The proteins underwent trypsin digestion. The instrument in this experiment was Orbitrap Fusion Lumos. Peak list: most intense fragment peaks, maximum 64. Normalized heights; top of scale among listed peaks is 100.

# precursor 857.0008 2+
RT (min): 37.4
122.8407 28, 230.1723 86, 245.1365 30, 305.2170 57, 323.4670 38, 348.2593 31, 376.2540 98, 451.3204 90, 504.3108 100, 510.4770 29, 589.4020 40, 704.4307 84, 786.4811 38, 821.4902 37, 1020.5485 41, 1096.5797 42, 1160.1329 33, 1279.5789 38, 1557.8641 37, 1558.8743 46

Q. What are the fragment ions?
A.
- 451.3204: y1
- 821.4902: y4
- 1096.5797: y7
- 376.2540: b1
- 504.3108: b2
- 704.4307: b4
- 1020.5485: b7
- 348.2593: a1
- 589.4020: a3
- 305.2170: cleaved tag

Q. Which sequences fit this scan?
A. [+304.2071]-AQISMGQLEK[+304.2071]
How sure: 99%

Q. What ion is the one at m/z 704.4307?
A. m/z: 704.4307 | Ion: b4 | Description: the first 4 residues (AQIS), charge 1+

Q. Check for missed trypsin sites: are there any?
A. Zero missed sites.

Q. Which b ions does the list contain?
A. b1, b2, b4 and b7.

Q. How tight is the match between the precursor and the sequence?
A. The theoretical m/z is 856.9967, which gives an error of +4.8 ppm.